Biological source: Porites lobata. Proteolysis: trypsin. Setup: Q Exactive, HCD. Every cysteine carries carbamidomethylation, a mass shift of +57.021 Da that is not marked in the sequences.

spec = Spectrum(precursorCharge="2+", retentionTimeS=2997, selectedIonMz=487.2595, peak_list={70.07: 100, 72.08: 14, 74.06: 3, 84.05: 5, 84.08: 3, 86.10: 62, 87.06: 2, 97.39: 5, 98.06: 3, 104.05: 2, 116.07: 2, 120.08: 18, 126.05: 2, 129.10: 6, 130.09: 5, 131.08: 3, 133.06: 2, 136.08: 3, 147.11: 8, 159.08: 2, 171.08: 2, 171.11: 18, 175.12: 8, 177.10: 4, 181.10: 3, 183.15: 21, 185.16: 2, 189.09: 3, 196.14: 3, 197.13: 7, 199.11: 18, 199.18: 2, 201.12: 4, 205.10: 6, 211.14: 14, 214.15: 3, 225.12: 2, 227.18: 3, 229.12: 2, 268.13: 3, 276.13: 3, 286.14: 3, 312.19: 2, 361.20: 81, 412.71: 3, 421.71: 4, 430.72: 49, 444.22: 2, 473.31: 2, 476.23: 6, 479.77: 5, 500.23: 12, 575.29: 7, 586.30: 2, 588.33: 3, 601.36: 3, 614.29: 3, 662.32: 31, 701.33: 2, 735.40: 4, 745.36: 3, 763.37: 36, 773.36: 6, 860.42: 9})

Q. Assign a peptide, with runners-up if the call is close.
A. LPTSVDWR (confident)

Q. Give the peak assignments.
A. y1 at 175.12; y2 at 361.20; y3 at 476.23; y4 at 575.29; y5 at 662.32; y6 at 763.37; y7 at 860.42; y7++ at 430.72; b2 at 211.14; b3 at 312.19; y6-H2O at 745.36; y7-H2O++ at 421.71; a2 at 183.15; int TS-H2O at 171.08; int PT-CO at 171.11; int PT-H2O at 181.10; int TS at 189.09; int PT at 199.11; int PTS-H2O at 268.13; int PTS at 286.14; int PTSVD at 500.23; immonium P at 70.07; immonium V at 72.08; immonium T at 74.06; immonium L/I at 86.10

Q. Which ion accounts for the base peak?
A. The signal at m/z 70.07 is annotated immonium P: the immonium ion of proline.

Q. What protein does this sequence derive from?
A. Cathepsin L (PLOB_00011558, A0ABN8QVF4), residues 476 to 483.

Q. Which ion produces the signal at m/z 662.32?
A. The identity of the m/z 662.32 peak is y5: the last 5 residues (SVDWR), charge 1+.